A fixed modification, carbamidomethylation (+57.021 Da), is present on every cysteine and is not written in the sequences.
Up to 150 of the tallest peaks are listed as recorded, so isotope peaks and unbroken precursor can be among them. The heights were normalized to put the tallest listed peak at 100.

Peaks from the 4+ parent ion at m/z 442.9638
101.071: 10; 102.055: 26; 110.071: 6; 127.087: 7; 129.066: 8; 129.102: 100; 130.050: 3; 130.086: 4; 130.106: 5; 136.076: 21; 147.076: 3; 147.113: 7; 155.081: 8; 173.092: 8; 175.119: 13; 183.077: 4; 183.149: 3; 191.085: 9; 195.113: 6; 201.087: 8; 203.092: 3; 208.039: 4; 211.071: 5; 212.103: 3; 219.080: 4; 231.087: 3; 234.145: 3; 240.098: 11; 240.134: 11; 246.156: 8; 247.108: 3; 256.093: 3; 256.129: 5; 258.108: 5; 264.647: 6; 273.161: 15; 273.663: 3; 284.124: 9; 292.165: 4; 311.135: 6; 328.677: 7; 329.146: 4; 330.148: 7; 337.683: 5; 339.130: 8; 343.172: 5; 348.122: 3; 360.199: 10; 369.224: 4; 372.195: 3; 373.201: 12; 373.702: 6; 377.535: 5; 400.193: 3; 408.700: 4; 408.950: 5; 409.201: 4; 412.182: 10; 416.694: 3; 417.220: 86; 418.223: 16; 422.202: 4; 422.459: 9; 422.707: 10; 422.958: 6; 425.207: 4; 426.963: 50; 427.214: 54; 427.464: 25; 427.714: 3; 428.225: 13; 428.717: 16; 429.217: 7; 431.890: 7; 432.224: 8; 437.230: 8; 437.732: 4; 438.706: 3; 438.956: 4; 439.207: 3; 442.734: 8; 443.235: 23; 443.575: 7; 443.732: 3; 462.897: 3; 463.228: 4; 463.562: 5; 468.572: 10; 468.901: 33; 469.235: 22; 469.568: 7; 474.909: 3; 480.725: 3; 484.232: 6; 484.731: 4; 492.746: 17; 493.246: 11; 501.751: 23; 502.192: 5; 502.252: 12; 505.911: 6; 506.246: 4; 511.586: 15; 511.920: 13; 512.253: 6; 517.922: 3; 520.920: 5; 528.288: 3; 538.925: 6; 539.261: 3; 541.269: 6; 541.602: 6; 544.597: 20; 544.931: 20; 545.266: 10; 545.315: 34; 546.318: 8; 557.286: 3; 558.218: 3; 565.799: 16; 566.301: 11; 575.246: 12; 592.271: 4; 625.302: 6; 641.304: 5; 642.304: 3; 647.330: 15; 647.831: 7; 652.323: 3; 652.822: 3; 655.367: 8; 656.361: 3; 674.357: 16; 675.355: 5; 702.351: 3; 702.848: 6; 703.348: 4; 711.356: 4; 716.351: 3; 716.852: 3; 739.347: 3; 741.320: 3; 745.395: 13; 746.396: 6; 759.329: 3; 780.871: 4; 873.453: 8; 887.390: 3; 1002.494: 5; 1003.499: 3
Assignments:
175.12,y1+ +R
246.16,y2+ +A
360.20,y3+ +N
417.22,y4+ +G
545.32,y5+ +K
273.16,y5++
674.36,y6+ +E
337.68,y6++
745.40,y7+ +A
373.20,y7++
873.45,y8+ +Q
437.23,y8++
1002.49,y9+ +E
501.75,y9++
565.80,y10++ +K
377.54,y10+++
647.33,y11++ +Y
431.89,y11+++
711.36,y12++ +Q
541.27,y14+++ +AE
219.08,b2+ +M(ox)A
348.12,b3+ +E
343.17,y3-NH3+
400.19,y4-NH3+
528.29,y5-NH3+
264.65,y5-NH3++
328.68,y6-H2O++
428.23,y8-H2O++
428.72,y8-NH3++
492.75,y9-H2O++
557.29,y10-NH3++
702.35,y12-H2O++
702.85,y12-NH3++
155.08,b2-CH4SO+
284.12,b3-CH4SO+
412.18,b4-CH4SO+
575.25,b5-CH4SO+
191.09,a2+
426.96,parent-CH4SO++++
438.71,parent-NH3++++
173.09,int(AE-CO)
183.08,int(AE-H2O)
201.09,int(AE)
240.10,int(EQ-H2O)
258.11,int(EQ)
292.17,int(YK)
311.14,int(AEQ-H2O)
329.15,int(AEQ)
101.07,imm Q
102.06,imm E
136.08,imm Y
273.66,y5++ 13C
373.70,y7++ 13C
418.22,y4+ 13C
427.21,parent-CH4SO++++ 13C
427.46,parent-CH4SO++++ 13C2
427.71,parent-CH4SO++++ 13C3
429.22,y8-NH3++ 13C
432.22,y11+++ 13C
437.73,y8++ 13C
438.96,parent-NH3++++ 13C
439.21,parent-NH3++++ 13C2
493.25,y9-H2O++ 13C
502.25,y9++ 13C
541.60,y14+++ 13C
546.32,y5+ 13C
566.30,y10++ 13C
647.83,y11++ 13C
675.36,y6+ 13C
703.35,y12-NH3++ 13C
746.40,y7+ 13C
1003.50,y9+ 13C
First choice: M(ox)AEQYKEQAEKGNAR, very high
Molecular formula: C72H117N23O27S
Monoisotopic mass: 1767.8210 Da
Precursor error: +2.9 ppm
Matched intensity: 58%
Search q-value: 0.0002
Source protein: Myosin-11 (MYH11, P35749)
Order taken from the database: none

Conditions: Taxonomy: Homo sapiens. The sample: material: right atrium biopsy; clinical group: mitral valve regurgitation; fraction: 6. The digestion used trypsin. Spectra from Q Exactive, fragmentation method HCD.